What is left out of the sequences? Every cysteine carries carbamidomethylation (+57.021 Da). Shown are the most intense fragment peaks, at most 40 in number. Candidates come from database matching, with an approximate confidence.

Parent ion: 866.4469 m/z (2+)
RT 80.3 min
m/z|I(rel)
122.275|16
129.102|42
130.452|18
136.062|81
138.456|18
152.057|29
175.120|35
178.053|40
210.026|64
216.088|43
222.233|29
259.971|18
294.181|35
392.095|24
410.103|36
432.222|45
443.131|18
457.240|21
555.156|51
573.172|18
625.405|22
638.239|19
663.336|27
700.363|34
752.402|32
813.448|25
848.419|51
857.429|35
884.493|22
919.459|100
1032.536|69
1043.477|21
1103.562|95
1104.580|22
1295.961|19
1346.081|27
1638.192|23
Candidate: VEGTNKAIASTIDGEAR - 90%
Mods: none | Elemental formula: C71H122N22O28 | Monoisotopic mass: 1730.8799 Da | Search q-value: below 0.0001 | From protein: Phosphoribosylformylglycinamidine synthase subunit PurL (purL, P65900) | Position in protein: 446-462 | Taxon: Staphylococcus aureus | Precursor neutral mass: 1730.879 Da
Explained peaks: y1 (175.120), y4 (432.222), b7 (700.363), y15^2 (752.402), b8 (813.448), y8 (848.419), precursor-H2O^2 (857.429), b9 (884.493), y9 (919.459), y10 (1032.536), y11 (1103.562)

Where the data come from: Sample species: Staphylococcus aureus. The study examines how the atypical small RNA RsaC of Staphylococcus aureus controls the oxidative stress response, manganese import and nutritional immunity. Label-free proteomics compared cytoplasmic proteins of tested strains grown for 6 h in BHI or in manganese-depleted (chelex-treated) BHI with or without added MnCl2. For digestion, trypsin was used.